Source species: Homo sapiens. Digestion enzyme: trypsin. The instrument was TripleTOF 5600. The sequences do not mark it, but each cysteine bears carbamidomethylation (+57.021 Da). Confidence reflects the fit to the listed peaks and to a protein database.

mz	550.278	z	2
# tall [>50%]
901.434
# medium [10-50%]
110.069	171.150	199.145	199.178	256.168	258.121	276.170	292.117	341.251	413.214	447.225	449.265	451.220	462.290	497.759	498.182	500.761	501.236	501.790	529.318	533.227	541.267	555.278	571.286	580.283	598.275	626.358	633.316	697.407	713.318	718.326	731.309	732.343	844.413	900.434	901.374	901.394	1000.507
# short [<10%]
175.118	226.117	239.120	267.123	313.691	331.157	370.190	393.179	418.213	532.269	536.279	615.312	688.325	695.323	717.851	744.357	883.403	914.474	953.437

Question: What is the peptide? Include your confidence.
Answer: VVGICGTHEK (prob. 0.99)

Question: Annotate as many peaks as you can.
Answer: y3 at 413.214 | y5 at 571.286 | y6 at 731.309 | y7 at 844.413 | y8 at 901.434 | y8(2+) at 451.220 | y9 at 1000.507 | b2 at 199.145 | b3 at 256.168 | b9 at 953.437 | y6-H2O at 713.318 | y8-H2O at 883.403 | a2 at 171.150 | prec-H2O(2+) at 541.267 | immonium H at 110.069

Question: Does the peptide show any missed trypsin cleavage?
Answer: It has none.